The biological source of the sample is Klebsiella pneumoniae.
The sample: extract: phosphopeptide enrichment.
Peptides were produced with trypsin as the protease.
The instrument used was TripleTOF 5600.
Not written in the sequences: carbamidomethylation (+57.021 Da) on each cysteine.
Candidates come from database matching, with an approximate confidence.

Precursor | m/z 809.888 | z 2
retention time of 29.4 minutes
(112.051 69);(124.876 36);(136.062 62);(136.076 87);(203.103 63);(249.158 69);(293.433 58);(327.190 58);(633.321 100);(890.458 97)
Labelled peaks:
| m/z | ion |
|---|---|
| 633.321 | y5 |
| 890.458 | y8 |
| 203.103 | a2 |
Best hit: TEQQNQSAVVEETR
Match confidence: 0.60
Neutral mass: 1617.761 Da